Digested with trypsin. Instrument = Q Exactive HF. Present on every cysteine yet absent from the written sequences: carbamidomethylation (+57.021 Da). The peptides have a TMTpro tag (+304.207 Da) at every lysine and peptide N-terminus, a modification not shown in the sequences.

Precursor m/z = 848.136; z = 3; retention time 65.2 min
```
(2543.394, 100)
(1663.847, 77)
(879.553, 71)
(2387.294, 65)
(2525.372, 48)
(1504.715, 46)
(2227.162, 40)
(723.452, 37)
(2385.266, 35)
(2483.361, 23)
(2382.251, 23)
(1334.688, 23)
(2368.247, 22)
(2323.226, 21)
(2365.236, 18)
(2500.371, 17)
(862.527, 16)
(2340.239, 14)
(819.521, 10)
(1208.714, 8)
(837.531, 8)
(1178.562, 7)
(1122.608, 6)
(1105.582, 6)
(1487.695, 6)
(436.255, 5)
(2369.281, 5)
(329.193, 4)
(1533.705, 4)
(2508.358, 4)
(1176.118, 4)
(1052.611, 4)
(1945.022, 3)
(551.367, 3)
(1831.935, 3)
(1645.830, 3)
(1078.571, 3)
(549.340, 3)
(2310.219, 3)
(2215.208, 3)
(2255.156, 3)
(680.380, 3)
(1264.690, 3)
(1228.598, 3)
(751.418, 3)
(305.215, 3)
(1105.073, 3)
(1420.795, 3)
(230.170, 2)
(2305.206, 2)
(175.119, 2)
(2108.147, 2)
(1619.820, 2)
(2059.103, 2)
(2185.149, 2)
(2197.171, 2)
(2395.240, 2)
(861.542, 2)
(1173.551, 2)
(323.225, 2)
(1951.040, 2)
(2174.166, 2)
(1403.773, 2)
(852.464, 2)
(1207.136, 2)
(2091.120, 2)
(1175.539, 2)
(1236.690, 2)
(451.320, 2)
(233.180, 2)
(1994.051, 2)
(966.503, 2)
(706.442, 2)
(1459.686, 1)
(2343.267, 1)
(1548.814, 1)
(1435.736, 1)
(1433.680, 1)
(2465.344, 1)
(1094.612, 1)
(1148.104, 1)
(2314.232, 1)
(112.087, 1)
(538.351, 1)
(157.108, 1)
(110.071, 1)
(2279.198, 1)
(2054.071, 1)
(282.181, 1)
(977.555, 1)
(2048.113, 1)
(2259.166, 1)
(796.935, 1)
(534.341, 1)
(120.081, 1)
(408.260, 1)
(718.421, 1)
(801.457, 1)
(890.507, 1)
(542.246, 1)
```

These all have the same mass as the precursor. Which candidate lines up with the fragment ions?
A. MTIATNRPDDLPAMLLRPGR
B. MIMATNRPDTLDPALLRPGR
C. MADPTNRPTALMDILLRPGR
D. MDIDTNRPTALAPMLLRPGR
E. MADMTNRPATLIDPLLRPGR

B
Series b and y, matched ions: 6 for A, 19 for B, 6 for C, 6 for D and 6 for E.

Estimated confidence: 0.99
Fragment ions:
1663.847: b12
879.553: y8
1334.688: b9
862.527: y8-NH3
1208.714: y11
1122.608: b7
1105.582: b7-NH3
436.255: b1
329.193: y3
1945.022: b15
551.367: int. PALLR
1831.935: b14
1645.830: b12-H2O
549.340: b2
680.380: b3
751.418: b4
305.215: cleaved tag
1420.795: y13
175.119: y1
2197.171: b17-NH3
1403.773: y13-NH3
852.464: b5
1994.051: y18
966.503: b6
1548.814: b11
1435.736: b10
1094.612: a7
112.087: R-NH3 immonium
157.108: y1-H2O
282.181: int. PAL
977.555: y9-NH3
408.260: a1
542.246: int. PDTLD